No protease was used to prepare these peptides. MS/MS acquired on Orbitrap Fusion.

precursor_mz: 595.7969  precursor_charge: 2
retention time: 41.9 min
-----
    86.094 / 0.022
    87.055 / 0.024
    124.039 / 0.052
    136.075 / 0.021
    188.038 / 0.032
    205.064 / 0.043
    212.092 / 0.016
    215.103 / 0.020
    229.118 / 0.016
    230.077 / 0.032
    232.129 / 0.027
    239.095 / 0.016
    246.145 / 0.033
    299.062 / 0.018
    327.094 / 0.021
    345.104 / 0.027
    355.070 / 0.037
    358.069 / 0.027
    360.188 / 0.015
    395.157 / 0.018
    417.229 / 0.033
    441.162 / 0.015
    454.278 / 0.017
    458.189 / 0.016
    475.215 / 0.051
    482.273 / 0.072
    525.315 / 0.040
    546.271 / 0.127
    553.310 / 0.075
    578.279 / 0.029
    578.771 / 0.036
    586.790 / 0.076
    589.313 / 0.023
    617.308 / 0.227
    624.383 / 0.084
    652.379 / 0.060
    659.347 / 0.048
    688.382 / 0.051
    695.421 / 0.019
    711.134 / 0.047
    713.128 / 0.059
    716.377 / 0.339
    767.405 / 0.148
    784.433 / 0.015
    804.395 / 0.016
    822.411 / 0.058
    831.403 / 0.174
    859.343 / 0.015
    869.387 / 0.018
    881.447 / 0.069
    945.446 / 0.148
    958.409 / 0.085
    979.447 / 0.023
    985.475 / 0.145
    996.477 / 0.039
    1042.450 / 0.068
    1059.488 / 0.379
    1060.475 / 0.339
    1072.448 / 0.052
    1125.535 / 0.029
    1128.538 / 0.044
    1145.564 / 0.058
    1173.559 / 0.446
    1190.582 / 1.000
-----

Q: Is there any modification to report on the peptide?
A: Yes - oxidation on M2.

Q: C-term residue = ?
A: That is leucine or isoleucine (L/I).

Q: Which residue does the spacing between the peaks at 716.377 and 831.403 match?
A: The observed gap, 115.026, agrees with the residue mass of aspartate (D), 115.027.

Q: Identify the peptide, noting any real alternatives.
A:
- RM[Oxidation]IEAVDNNL (secure)

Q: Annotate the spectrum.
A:
246.145  y2
360.188  y3
475.215  y4
417.229  b3
546.271  b4
617.308  b5
716.377  b6
831.403  b7
945.446  b8
1059.488  b9
229.118  y2-NH3
458.189  y4-NH3
482.273  b4-CH4SO
553.310  b5-CH4SO
652.379  b6-CH4SO
767.405  b7-CH4SO
881.447  b8-CH4SO
589.313  a5
688.382  a6
586.790  parent-H2O 2+
1190.582  parent
87.055  imm. N
Apparently also in the isolation window: GM[Oxidation]YYGRDVNV/2 at m/z 595.27, with b2 205.064, y2 232.129, y6 659.347, y7 822.411, b7 859.343, b8 958.409, y8 985.475, b9 1072.448